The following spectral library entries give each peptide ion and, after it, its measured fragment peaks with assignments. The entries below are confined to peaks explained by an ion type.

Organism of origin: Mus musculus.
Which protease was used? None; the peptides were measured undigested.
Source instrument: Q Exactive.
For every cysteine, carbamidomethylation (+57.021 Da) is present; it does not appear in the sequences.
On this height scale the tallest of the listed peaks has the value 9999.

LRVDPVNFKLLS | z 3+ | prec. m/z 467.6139
106.0501:1321 "y(1)"
120.0809:1793 "Imm-F"
199.1802:226 "int. LL-CO"
201.1234:189 "y(2)-H2O"
219.1336:166 "y(2)"
227.1751:108 "int. LL"
234.1232:789 "int. NF-CO"
253.1651:421 "b(2)-NH3"
262.1175:591 "int. NF"
270.1918:422 "b(2)"
276.1710:550 "int. FK"
355.2692:273 "int. KLL"
369.2607:356 "b(3)"
389.2523:231 "int. FKL"
390.2125:445 "int. NFK"
442.2971:210 "y(4)-H2O"
460.3128:852 "y(4)"
484.2870:9081 "b(4)"
502.3383:229 "int. FKLL"
503.2943:2428 "int. NFKL"
564.3156:209 "b(5)-NH3"
581.3397:9999 "b(5)"
607.3793:665 "y(5)"
680.4076:1615 "b(6)"
703.4127:114 "y(6)-H2O"
704.4001:174 "y(6)-NH3"
721.4231:1606 "y(6)"
794.4515:618 "b(7)"
941.5203:437 "b(8)"
1164.6869:1113 "b(10)-H2O"
1182.6998:1110 "b(10)"
1295.7799:379 "b(11)"
Posterior probability: 0.99

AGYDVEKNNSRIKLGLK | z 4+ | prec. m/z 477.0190
101.0693:560 "a(2)"
102.0552:790 "Imm-E"
129.0654:756 "b(2)"
129.1020:4443 "y(1)-H2O"
130.0859:694 "y(1)-NH3"
136.0752:3217 "Imm-Y"
143.1172:225 "int. LG-CO"
147.1119:743 "y(1)"
171.1117:172 "int. LG"
201.1225:346 "int. VE-CO"
229.1175:130 "int. VE"
251.1011:215 "int. YD-CO"
279.0959:322 "int. YD"
317.2173:195 "y(3)"
336.1176:577 "int. GYD"
471.2531:132 "int. VEKN"
1270.7919:1108 "y(11)"
1381.8151:396 "y(12)-H2O"
1399.8313:1976 "y(12)"
1498.9067:2189 "y(13)"
1613.9282:4702 "y(14)"
1776.9866:4528 "y(15)"
1816.0111:1276 "y(16)-H2O"
1834.0100:9999 "y(16)"
Posterior probability: 0.99

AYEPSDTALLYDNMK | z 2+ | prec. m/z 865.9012
102.0552:383 "Imm-E"
104.0533:111 "Imm-M"
129.1024:1025 "y(1)-H2O"
130.0864:118 "y(1)-NH3"
136.0754:1961 "Imm-Y"
147.1125:245 "y(1)"
157.0970:210 "int. PS-CO"
185.0921:477 "int. PS"
207.1128:4560 "a(2)"
235.1074:3264 "b(2)"
278.1528:214 "y(2)"
282.1082:218 "int. PSD-H2O"
293.1135:196 "int. YE"
300.1187:716 "int. PSD"
364.1497:388 "b(3)"
392.1950:582 "y(3)"
401.1636:349 "int. PSDT"
472.2025:410 "int. PSDTA"
490.1940:129 "y(4)-NH3"
507.2229:1000 "y(4)"
585.2898:634 "int. PSDTAL"
670.2842:2312 "y(5)"
783.3689:2359 "y(6)"
896.4537:1784 "y(7)"
967.4957:1198 "y(8)"
1050.5255:100 "y(9)-H2O"
1068.5308:989 "y(9)"
1183.5660:783 "y(10)"
1270.6025:1125 "y(11)"
1349.6362:655 "y(12)-H2O"
1367.6501:9999 "y(12)"
Posterior probability: 0.99

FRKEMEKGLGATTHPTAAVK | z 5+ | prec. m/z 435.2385
102.0557:532 "Imm-E"
110.0718:8017 "Imm-H"
120.0809:2402 "Imm-F"
129.1023:9999 "y(1)-H2O"
130.0864:2874 "y(1)-NH3"
147.1127:3751 "y(1)"
159.1133:1224 "y(3)^2+"
246.1810:502 "y(2)"
287.1498:349 "b(2)-NH3"
341.1793:658 "int. PTAA"
362.2137:643 "y(7)^2+"
388.2537:932 "y(4)"
463.2570:1725 "y(9)^2+"
489.3038:1633 "y(5)"
527.2858:612 "y(11)^2+"
586.3536:8421 "y(6)"
642.9959:1208 "b(18)^3+"
674.8549:749 "b(12)^2+"
716.8771:285 "b(13)-NH3^2+"
725.3848:516 "b(13)^2+"
1006.5137:1678 "b(8)"
1431.7433:1240 "b(13)-H2O"
1766.9150:1509 "b(16)-H2O"
Posterior probability: 0.99

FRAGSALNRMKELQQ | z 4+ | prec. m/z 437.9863
101.0703:1720 "Imm-Q"
102.0554:2098 "Imm-E"
104.0531:489 "Imm-M"
120.0811:7257 "Imm-F"
129.0658:1283 "y(1)-H2O"
130.0497:7584 "y(1)-NH3"
144.0806:3869 "b(2)-NH3^2+"
147.0763:5965 "y(1)"
215.1386:722 "int. EL-CO"
242.1497:780 "int. LQ"
243.1328:396 "int. EL"
257.1248:842 "y(2)-H2O"
258.1077:1515 "y(2)-NH3"
286.6498:654 "b(6)-H2O^2+"
287.1503:2859 "b(2)-NH3"
304.1766:1444 "b(2)"
384.2347:317 "int. LNR"
404.2401:1139 "a(4)"
432.2353:4576 "b(4)"
501.2567:3025 "b(5)-H2O"
519.2671:5876 "b(5)"
562.3069:3769 "a(6)"
590.3032:6446 "b(6)"
607.3159:829 "y(10)-NH3^2+"
659.3444:1262 "y(11)^2+"
703.3853:498 "b(7)"
714.3721:1145 "y(13)-H2O^2+"
973.5303:3984 "b(9)"
1029.5134:4461 "y(8)-NH3"
1046.5353:3828 "y(8)"
1104.5725:5276 "b(10)"
1142.5969:7915 "y(9)-NH3"
1159.6216:6461 "y(9)"
1214.6418:4803 "b(11)-H2O"
1230.6597:2565 "y(10)"
1232.6559:2411 "b(11)"
1300.6688:1085 "y(11)-NH3"
1343.6973:9999 "b(12)-H2O"
1361.7119:3713 "b(12)"
1446.8022:1752 "a(13)"
1474.7941:2544 "b(13)"
1584.8232:3953 "b(14)-H2O"
1602.8452:4769 "b(14)"
Posterior probability: 0.99